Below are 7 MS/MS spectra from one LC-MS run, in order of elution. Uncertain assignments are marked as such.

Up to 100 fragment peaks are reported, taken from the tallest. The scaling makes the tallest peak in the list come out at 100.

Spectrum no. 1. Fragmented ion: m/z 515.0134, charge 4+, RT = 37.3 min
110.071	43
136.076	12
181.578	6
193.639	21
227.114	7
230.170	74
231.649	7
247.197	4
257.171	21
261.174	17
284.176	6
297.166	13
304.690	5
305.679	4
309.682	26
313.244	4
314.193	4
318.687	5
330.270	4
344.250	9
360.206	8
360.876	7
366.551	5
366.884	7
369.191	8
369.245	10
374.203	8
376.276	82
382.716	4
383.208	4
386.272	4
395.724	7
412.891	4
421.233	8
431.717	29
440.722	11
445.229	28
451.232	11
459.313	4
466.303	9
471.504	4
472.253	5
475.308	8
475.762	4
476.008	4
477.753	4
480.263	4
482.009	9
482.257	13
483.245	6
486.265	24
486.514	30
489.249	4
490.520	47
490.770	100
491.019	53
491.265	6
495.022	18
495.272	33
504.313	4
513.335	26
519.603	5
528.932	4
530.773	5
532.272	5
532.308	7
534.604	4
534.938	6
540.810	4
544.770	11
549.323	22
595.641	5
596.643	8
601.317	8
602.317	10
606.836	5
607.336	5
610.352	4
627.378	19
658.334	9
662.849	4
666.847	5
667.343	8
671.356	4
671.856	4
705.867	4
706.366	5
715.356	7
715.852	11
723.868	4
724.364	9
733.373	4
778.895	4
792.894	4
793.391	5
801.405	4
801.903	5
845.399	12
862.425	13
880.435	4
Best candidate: (tmt)-RYS(ph)EDSRINNHK(tmt)
Match confidence: near certain
Mods: a TMT 6/10/11-plex tag on the N-terminus, phosphorylation on S3 and a TMT 6/10/11-plex tag on K12 | Intensity explained: 56% | Bonds covered: 7 of 11 | Order taken from the database: Y2-S3, S6-N9
Explained peaks:
precursor-H3PO4 4+ M+1: 490.770
y1: 376.276
cleaved tag: 230.170
precursor-H3PO4 4+ M+2: 491.019
precursor-H3PO4 4+: 490.520
imm(H): 110.071
b5-H3PO4 2+: 431.717
b3-H3PO4 2+: 309.682
y2: 513.335
y7 2+: 549.323
y2 2+: 257.171
b1 2+: 193.639
y3: 627.378
b5-H3PO4: 862.425
imm(Y): 136.076
b9-H3PO4 2+ M+1: 667.343
b4-H3PO4 2+: 374.203
b2-NH3: 532.308
y7 3+ M+1: 366.884
y7 3+: 366.551
b9-H3PO4 2+: 666.847
DSRI internal: 472.253
y10-H3PO4 2+ M+1: 706.366
y8 2+ M+1: 607.336
y8 2+: 606.836
b1: 386.272
y3 2+: 314.193
b10-H3PO4 2+: 723.868
y3-NH3 2+: 305.679
y9 2+ M+1: 671.856
y7-NH3 2+: 540.810
y10-H3PO4 2+: 705.867
y9 2+: 671.356
y9-NH3 2+: 662.849
y3-NH3: 610.352

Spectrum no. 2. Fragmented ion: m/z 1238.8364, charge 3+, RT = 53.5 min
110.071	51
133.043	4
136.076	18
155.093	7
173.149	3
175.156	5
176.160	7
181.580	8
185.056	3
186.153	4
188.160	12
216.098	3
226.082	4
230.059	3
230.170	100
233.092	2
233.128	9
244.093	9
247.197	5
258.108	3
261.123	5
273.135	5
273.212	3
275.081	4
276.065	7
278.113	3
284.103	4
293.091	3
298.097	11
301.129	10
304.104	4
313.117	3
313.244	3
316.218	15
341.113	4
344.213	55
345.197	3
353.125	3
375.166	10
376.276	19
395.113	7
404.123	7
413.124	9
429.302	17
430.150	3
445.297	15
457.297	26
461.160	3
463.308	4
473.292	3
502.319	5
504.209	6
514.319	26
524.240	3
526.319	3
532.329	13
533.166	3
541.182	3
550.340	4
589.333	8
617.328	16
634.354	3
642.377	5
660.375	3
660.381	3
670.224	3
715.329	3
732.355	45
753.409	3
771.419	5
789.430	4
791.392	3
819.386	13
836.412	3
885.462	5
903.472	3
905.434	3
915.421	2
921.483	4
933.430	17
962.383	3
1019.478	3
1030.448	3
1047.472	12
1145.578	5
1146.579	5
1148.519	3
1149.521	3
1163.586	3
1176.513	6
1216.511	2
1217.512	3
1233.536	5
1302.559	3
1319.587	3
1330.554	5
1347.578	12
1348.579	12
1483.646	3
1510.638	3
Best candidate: (tmt)-NLC(cam)DSNNEGNYHC(cam)DQEC(cam)NPYNEQSS(ph)K(tmt)
Match confidence: toss-up
Lower-ranked matches: (tmt)-NLC(cam)DSNNEGNYHC(cam)DQEC(cam)NPYNEQS(ph)SK(tmt) (toss-up); (tmt)-NLC(cam)DSNNEGNYHC(cam)DQEC(cam)NPY(ph)NEQSSK(tmt) (long shot)
The site of the modification is ambiguous.
Explained peaks, taking the likeliest candidate:
cleaved tag: 230.170
b1: 344.213
imm(H): 110.071
b4: 732.355
b2: 457.297
y1: 376.276
imm(Y): 136.076
b6: 933.430
a2: 429.302
b3: 617.328
a1: 316.218
y2-H3PO4: 445.297
b5: 819.386
y3-H3PO4: 532.329
b7: 1047.472
b10 M+1: 1348.579
b10: 1347.578
HC(cam) internal: 298.097
YH internal: 301.129
NPY internal: 375.166
HC(cam)D internal: 413.124
NE internal: 244.093
PY-CO internal: 233.128
a3: 589.333
C(cam)DQ internal: 404.123
C(cam)D internal: 276.065
b8: 1176.513
PYNE internal: 504.209
b9: 1233.536
b10-NH3: 1330.554
YH-CO internal: 273.135
PY internal: 261.123
y5-H3PO4: 789.430
imm(C(cam)): 133.043
NE-H2O internal: 226.082
C(cam)N internal: 275.081
a6: 905.434
b7-NH3: 1030.448
HC(cam)DQ internal: 541.182
a7: 1019.478
C(cam)DQE internal: 533.166
a5: 791.392
y4-H3PO4: 660.381
b11: 1510.638
YHC(cam) internal: 461.160
b4-NH3: 715.329
y8-H3PO4: 1163.586
a10: 1319.587
QE internal: 258.108
a8 M+1: 1149.521
NY internal: 278.113
y6-H3PO4: 903.472
a8: 1148.519
b9-NH3 M+1: 1217.512
QS internal: 216.098
b6-H2O: 915.421
b9-NH3: 1216.511

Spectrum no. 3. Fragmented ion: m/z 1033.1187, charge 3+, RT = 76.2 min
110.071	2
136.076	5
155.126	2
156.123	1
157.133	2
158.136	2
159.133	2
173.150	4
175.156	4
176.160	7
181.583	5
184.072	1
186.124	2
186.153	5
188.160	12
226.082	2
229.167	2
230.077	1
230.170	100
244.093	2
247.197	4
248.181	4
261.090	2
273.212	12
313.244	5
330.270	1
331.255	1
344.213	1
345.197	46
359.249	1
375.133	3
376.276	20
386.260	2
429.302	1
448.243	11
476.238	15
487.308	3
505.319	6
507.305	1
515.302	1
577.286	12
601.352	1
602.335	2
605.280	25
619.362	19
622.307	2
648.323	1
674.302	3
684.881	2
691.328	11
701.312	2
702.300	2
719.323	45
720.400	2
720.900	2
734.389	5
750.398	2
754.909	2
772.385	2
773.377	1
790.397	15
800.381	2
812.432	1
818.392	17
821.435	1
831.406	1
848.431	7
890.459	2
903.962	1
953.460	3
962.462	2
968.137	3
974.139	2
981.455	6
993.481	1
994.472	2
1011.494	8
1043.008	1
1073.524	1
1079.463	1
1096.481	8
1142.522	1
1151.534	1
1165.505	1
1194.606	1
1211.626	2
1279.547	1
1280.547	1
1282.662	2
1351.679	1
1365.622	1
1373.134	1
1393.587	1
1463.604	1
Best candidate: (tmt)-DMENVYDS(ph)NNS(ph)AK(tmt)YNDNEK(tmt)
Match confidence: near certain
Mods: a TMT 6/10/11-plex tag on the N-terminus, phosphorylation on S8, phosphorylation on S11, a TMT 6/10/11-plex tag on K13 and a TMT 6/10/11-plex tag on K19 | Intensity explained: 78% | Bonds covered: 15 of 18 | Order taken from the database: S8-S11
Explained peaks:
cleaved tag: 230.170
b1: 345.197
b4: 719.323
b3: 605.280
y1: 376.276
y3: 619.362
b5: 818.392
b2: 476.238
a5: 790.397
a3: 577.286
a2: 448.243
a4: 691.328
y6: 1011.494
b7: 1096.481
y5: 848.431
y2: 505.319
b6: 981.455
imm(Y): 136.076
y4: 734.389
a6: 953.460
MEN internal: 375.133
y2-H2O: 487.308
ME internal: 261.090
EN internal: 244.093
b4-NH3: 702.300
y3-NH3: 602.335
y8 2+ M+1: 720.900
b4-H2O: 701.312
y8 2+: 720.400
y9-H3PO4 2+: 754.909
b5-H2O: 800.381
EN-H2O internal: 226.082
y6-NH3: 994.472
y7 2+: 684.881
K(tmt)YND internal: 750.398
AK(tmt) internal: 429.302
y5-NH3: 831.406
b9-H3PO4 M+1: 1280.547
b7-NH3: 1079.463
b8-H3PO4: 1165.505
b9-H3PO4: 1279.547
y6-H2O: 993.481
y3-H2O: 601.352
b10-H3PO4: 1393.587
ND internal: 230.077
y1-NH3: 359.249

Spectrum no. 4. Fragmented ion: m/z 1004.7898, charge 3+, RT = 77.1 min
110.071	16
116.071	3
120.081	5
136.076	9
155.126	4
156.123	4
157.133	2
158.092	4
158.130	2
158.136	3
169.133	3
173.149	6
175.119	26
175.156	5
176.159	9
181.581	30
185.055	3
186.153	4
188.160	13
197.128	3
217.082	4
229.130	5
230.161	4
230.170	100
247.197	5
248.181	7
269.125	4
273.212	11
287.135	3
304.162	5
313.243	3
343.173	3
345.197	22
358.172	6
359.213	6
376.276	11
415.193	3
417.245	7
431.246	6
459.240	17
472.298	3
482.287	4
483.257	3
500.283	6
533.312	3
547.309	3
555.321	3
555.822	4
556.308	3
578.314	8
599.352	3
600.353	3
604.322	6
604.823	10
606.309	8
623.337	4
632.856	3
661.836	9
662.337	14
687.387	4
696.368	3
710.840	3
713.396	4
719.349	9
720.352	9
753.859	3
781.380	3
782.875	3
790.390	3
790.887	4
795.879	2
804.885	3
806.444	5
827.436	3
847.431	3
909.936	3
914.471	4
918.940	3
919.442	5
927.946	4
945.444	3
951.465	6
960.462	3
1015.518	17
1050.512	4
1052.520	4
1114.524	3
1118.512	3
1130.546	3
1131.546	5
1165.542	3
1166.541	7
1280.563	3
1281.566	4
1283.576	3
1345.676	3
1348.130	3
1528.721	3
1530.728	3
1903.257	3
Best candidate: (tmt)-DNFK(tmt)EDDDSTLDTS(ph)NNVM(ox)LER
Match confidence: toss-up
Lower-ranked matches: (tmt)-DNFK(tmt)EDDDS(ph)TLDTSNNVM(ox)LER (long shot); (tmt)-DNFK(tmt)EDDDSTLDT(ph)SNNVM(ox)LER (long shot)
The site of the modification is ambiguous.
Explained peaks, taking the likeliest candidate:
cleaved tag: 230.170
y1: 175.119
b1: 345.197
b2: 459.240
b8 2+: 719.349
b7 2+: 661.836
b3: 606.309
a3: 578.314
y3: 417.245
a2: 431.246
b6 2+: 604.322
y4-CH4SO: 500.283
imm(F): 120.081
y2: 304.162
y1-NH3: 158.092
y6-CH4SO: 713.396
b4 2+: 482.287
y7-CH4SO: 827.436
y2-NH3: 287.135
b8-NH3 2+: 710.840
y5-CH4SO: 599.352
b9-H2O 2+: 753.859
y8-H3PO4: 960.462

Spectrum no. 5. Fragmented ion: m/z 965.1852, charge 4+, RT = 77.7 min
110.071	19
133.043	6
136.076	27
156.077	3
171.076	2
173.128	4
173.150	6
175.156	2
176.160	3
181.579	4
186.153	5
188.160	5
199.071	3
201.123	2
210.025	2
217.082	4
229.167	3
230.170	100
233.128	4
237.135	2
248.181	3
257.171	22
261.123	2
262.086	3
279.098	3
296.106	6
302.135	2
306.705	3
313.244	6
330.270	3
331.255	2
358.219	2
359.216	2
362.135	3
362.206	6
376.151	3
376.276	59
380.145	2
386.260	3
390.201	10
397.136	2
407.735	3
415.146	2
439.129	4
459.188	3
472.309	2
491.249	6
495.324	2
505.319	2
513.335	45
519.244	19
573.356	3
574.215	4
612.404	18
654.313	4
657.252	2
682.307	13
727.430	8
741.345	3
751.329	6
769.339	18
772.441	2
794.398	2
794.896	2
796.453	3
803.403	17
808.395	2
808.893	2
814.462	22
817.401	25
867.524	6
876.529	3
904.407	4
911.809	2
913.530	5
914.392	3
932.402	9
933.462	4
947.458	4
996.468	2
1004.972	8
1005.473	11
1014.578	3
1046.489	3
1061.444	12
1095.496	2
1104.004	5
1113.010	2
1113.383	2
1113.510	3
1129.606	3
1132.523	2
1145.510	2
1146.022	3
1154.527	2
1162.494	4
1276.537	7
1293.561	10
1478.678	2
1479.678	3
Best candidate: (tmt)-C(cam)EYSYETNK(tmt)PYDT(ph)DTC(cam)YDTVSDVHK(tmt)
Match confidence: likely
Lower-ranked matches: (tmt)-C(cam)EYSYETNK(tmt)PYDTDT(ph)C(cam)YDTVSDVHK(tmt) (long shot); (tmt)-C(cam)EYSYETNK(tmt)PYDTDTC(cam)Y(ph)DTVSDVHK(tmt) (long shot)
The site of the modification is ambiguous.
Explained peaks, taking the likeliest candidate:
cleaved tag: 230.170
y1: 376.276
y2: 513.335
imm(Y): 136.076
b9 2+: 817.401
y5: 814.462
y2 2+: 257.171
imm(H): 110.071
b2: 519.244
y3: 612.404
b4: 769.339
b3: 682.307
b6: 1061.444
b12 2+ M+1: 1005.473
b1: 390.201
b5: 932.402
b12 2+: 1004.972
y4: 727.430
b8: 1276.537
b4-H2O: 751.329
a2: 491.249
a1: 362.206
imm(C(cam)): 133.043
y6: 913.530
b14-H3PO4 2+: 1104.004
a5: 904.407
PY-CO internal: 233.128
a3: 654.313
b11 2+: 947.458
DT internal: 217.082
b7: 1162.494
TV-CO internal: 173.128
C(cam)YD internal: 439.129
EYS-H2O internal: 362.135
y5-H2O: 796.453
PYD internal: 376.151
y5 2+: 407.735
y7: 1014.578
TNK(tmt) internal: 573.356
YD internal: 279.098
b5-H2O: 914.392
y3 2+: 306.705
y8: 1129.606
TC(cam) internal: 262.086
DT-H2O internal: 199.071
b13-H3PO4 2+: 1046.489
a4: 741.345
NK(tmt) internal: 472.309
b9-NH3 2+: 808.893
y2-H2O: 495.324
EYS internal: 380.145
PY internal: 261.123
VH internal: 237.135
VSD internal: 302.135
b9-H2O 2+: 808.395
TV internal: 201.123
b15-H3PO4 2+: 1154.527

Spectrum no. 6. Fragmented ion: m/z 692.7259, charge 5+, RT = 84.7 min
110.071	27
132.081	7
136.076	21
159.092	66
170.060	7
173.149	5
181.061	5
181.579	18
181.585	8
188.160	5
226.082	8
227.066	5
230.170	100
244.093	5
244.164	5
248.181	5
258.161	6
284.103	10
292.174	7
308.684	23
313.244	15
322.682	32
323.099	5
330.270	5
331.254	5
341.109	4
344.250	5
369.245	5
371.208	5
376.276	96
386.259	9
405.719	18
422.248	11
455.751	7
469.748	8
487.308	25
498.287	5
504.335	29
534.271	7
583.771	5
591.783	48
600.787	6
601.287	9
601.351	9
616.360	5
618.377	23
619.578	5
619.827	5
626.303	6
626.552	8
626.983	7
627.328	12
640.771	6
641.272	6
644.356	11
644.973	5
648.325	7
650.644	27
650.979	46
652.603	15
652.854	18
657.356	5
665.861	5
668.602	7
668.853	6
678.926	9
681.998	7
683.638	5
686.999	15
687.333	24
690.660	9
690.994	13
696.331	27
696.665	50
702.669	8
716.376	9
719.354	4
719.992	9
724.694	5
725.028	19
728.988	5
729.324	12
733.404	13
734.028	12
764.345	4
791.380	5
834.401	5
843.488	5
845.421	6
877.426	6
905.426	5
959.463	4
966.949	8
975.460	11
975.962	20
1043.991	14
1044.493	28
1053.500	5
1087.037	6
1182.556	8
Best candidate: (tmt)-REEPS(ph)QEDLYGYRDHIWNEDNQK(tmt)
Match confidence: near certain
Mods: a TMT 6/10/11-plex tag on the N-terminus, phosphorylation on S5 and a TMT 6/10/11-plex tag on K23 | Intensity explained: 53% | Bonds covered: 9 of 22 | Order taken from the database: R1-E2, S5-D8, L9-H15, I16-E19
Explained peaks:
cleaved tag: 230.170
y1: 376.276
imm(W): 159.092
b8-H3PO4 2+: 591.783
b3 2+: 322.682
y2: 504.335
b15-H3PO4 2+ M+1: 1044.493
imm(H): 110.071
y2-NH3: 487.308
y3: 618.377
imm(Y): 136.076
b14-H3PO4 2+ M+1: 975.962
b5-H3PO4 2+: 405.719
b15-H3PO4 2+: 1043.991
y4: 733.404
b15 3+ M+1: 729.324
b3-NH3: 627.328
b3: 644.356
b14-H3PO4 2+: 975.460
y4-NH3: 716.376
y3-NH3: 601.351
b6-H3PO4 2+: 469.748
b8-H3PO4: 1182.556
NE-H2O internal: 226.082
b9-H3PO4 2+: 648.325
b7-H3PO4 2+: 534.271
b8 2+ M+1: 641.272
b2 2+: 258.161
y5-NH3: 845.421
b8 2+: 640.771
b4 2+: 371.208
NE internal: 244.093
b15 3+: 728.988
b2-NH3: 498.287
a3: 616.360
y6-NH3: 959.463

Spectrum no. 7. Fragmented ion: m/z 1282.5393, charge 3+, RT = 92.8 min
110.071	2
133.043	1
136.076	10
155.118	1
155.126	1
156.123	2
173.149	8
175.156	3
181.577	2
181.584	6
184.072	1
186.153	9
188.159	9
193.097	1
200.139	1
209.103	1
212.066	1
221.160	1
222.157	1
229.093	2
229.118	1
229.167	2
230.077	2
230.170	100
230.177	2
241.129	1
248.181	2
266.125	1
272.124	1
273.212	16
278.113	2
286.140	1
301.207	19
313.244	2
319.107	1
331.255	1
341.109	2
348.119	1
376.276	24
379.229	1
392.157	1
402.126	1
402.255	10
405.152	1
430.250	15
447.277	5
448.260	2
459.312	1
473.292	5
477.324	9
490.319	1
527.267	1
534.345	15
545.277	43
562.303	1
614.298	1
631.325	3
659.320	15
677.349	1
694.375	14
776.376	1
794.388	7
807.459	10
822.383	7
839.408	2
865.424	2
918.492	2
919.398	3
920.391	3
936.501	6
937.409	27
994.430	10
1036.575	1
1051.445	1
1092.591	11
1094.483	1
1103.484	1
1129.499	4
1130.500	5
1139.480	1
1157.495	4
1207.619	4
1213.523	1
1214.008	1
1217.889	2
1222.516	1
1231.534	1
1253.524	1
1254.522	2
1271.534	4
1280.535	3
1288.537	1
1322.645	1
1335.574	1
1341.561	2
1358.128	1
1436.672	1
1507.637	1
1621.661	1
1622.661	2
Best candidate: (tmt)-AEDNYDGYNS(ph)S(ph)GSRYNNINDDGVELC(cam)GTK(tmt)
Match confidence: long shot
Lower-ranked matches: (tmt)-AEDNYDGYNS(ph)SGS(ph)RYNNINDDGVELC(cam)GTK(tmt) (long shot); (tmt)-AEDNYDGYNSS(ph)GS(ph)RYNNINDDGVELC(cam)GTK(tmt) (long shot); (tmt)-AEDNYDGYNS(ph)SGSRY(ph)NNINDDGVELC(cam)GTK(tmt) (long shot)
The site of the modification is ambiguous.
Explained peaks, taking the likeliest candidate:
cleaved tag: 230.170
b3: 545.277
b6: 937.409
y1: 376.276
b1: 301.207
a1: 273.212
b4: 659.320
y3: 534.345
b2: 430.250
y4: 694.375
y8: 1092.591
y5: 807.459
b7: 994.430
imm(Y): 136.076
a2: 402.255
y2: 477.324
b5: 822.383
a5: 794.388
y6: 936.501
a8 M+1: 1130.500
a8: 1129.499
b9: 1271.534
b8: 1157.495
y9: 1207.619
a4: 631.325
b6-NH3: 920.391
b6-H2O: 919.398
DN internal: 230.077
NN internal: 229.093
y6-H2O: 918.492
NY internal: 278.113
b9-NH3: 1254.522
y10: 1322.645
NDDG internal: 402.126
imm(C(cam)): 133.043
b3-H2O: 527.267
GVE internal: 286.140
y4-NH3: 677.349
VE internal: 229.118
C(cam)GT internal: 319.107
b8-H2O: 1139.480
DGV internal: 272.124
YNN internal: 392.157
y2-H2O: 459.312
b9-H2O: 1253.524

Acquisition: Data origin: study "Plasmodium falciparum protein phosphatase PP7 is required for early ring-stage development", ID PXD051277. Sample source (organism): Plasmodium falciparum 3D7. Conditions of this sample: strain: 3D7 DiCre PP7-HA:loxP; material: schizonts (saponin-lysed parasite pellet); medium: RPMI 1640 with Albumax II in human erythrocytes; extract: SMOAC phosphopeptide enrichment, basic reversed-phase fractionation; tmt channels: vehicle (DMSO) vs rapamycin-induced PP7 disruption, 5 each; fraction: fraction 4. The proteins underwent trypsin digestion. The fragmentation method was HCD, and the measurements were made on Orbitrap Eclipse.